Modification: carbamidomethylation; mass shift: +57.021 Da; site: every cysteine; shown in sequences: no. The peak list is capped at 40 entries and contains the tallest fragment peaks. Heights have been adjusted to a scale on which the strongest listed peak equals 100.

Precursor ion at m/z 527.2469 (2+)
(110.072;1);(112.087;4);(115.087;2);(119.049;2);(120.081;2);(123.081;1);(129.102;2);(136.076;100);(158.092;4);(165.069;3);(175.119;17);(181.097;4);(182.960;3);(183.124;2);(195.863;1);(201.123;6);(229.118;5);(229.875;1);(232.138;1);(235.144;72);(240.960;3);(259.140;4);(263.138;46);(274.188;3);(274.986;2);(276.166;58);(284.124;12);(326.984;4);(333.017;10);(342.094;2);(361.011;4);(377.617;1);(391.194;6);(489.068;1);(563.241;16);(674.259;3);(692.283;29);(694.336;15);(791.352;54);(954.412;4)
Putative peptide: VYVEGDDTR
P(correct): 99%
PTMs: none | Molecular formula: C44H68N12O18 | Calculated monoisotopic mass: 1052.4775 Da | Intensity explained: 83% | Observed mass: 1052.479 Da | Stretches of unproven order: G5-D6
Annotated peaks: 175.119: y1; 276.166: y2; 391.194: y3; 563.241: y5; 692.283: y6; 791.352: y7; 954.412: y8; 263.138: b2; 158.092: y1-17; 259.140: y2-17; 235.144: a2; 201.123: internal VE-28; 229.118: internal VE; 112.087: imm. R-17; 136.076: imm. Y

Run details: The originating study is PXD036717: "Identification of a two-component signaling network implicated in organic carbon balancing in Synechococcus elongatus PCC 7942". Sample species: Synechococcus elongatus PCC 7942 = FACHB-805. Conditions of this sample: strain: PCC 7942; material: cells; genotype: sucrose export strain (CscB-SPS); extract: streptavidin-enriched biotinylated proteins; comparison: ManS-APEX2 bait versus parent strain without fusion. Cleaved with trypsin. The instrument was Q Exactive. Multiply charged fragments may be listed at their singly charged m/z, since the data were charge-deconvoluted.